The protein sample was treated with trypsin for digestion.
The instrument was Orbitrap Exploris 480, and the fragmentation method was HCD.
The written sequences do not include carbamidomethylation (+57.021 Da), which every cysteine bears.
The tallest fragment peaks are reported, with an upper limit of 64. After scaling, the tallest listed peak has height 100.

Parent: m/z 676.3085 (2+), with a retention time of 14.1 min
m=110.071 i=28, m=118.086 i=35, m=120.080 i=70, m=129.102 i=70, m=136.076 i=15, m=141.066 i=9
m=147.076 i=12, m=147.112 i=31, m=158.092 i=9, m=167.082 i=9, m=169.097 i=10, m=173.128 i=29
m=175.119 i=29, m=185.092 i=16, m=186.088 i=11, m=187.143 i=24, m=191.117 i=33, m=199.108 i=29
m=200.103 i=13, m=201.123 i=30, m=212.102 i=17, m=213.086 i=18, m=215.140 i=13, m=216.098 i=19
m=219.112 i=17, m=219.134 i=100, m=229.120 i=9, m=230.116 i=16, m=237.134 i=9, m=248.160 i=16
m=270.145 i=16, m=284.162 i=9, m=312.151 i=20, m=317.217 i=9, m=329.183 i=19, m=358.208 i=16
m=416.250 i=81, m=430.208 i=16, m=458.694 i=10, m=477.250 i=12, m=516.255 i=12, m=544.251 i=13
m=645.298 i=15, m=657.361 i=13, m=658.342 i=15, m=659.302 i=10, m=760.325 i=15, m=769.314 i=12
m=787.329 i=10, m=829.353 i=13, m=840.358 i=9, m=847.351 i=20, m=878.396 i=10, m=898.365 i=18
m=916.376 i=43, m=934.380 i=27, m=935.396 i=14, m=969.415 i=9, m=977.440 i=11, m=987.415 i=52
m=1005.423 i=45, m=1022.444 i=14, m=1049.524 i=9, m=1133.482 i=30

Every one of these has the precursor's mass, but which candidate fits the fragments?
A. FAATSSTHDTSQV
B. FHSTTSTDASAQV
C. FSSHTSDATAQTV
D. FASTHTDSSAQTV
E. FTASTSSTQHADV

D, FASTHTDSSAQTV.

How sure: 99%
Peak labels: {"y1": 118.09, "y2": 219.13, "b2": 219.11, "b5": 544.25, "b6": 645.30, "b7": 760.33, "b8": 847.35, "b9": 934.38, "b10": 1005.42, "b11": 1133.48, "y2-18": 201.12, "y3-18": 329.18, "b8-18": 829.35, "b9-18": 916.38, "b9-18^2+": 458.69, "b10-18": 987.42, "a2": 191.12, "a5": 516.26, "AQ internal": 200.10, "immonium H": 110.07, "immonium F": 120.08}